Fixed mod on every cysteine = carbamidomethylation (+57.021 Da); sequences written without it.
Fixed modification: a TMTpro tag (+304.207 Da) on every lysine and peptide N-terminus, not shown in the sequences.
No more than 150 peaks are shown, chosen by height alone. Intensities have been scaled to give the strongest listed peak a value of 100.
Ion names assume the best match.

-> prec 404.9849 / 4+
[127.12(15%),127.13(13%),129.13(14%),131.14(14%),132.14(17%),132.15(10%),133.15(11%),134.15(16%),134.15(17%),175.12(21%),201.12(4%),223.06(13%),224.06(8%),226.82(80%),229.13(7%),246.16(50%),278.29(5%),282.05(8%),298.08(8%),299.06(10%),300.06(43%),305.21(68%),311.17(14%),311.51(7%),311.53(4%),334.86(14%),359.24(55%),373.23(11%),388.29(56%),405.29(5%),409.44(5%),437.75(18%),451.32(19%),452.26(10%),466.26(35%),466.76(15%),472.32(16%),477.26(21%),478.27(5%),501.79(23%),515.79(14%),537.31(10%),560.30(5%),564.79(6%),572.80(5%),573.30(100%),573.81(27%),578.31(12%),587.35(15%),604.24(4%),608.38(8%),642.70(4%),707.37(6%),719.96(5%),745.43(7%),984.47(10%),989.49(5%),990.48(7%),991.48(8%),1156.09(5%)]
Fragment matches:
127.12: reporter
127.13: reporter
129.13: reporter
131.14: reporter
132.14: reporter
132.15: reporter
133.15: reporter
134.15: reporter
134.15: reporter
175.12: y1
229.13: y2-NH3
246.16: y2
305.21: cleaved tag
311.17: b5(3+)
311.51: b5(3+) iso1
359.24: y3
373.23: b3(2+)
437.75: b4(2+)
466.26: b5(2+)
466.76: b5(2+) iso1
472.32: y4
515.79: b6(2+)
564.79: b7-NH3(2+)
573.30: b7(2+)
573.81: b7(2+) iso1
587.35: y5
608.38: b2
Assignment: FRHEGVDLIAR
Probability: 99%
Modifications: only the fixed ones | Chemical formula: C66[13C]7H118N20[15N]2O19 | Share of listed intensity explained: 58% | Bonds covered: 9 of 10 | Protein: histidine kinase (Bd1571, Q6MMQ5) | Position in protein: 727-737 | Observed mass: 1615.910 Da

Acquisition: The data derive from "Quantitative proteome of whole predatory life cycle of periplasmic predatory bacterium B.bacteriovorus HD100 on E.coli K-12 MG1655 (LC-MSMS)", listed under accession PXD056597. The material is from Bdellovibrio bacteriovorus HD100. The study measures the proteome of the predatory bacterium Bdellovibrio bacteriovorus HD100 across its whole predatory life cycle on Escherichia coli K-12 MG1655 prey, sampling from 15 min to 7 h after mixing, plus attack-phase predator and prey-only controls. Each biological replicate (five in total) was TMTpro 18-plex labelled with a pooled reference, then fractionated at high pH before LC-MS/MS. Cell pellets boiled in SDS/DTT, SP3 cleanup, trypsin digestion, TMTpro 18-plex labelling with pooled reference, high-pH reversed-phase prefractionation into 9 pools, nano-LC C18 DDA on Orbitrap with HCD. Conditions of this sample: strain: HD100 and K-12 MG1655; material: cell pellet; genotype: wild type; medium: Ca/HEPES buffer. Proteins were proteolysed with trypsin. The instrument was Orbitrap Fusion Lumos.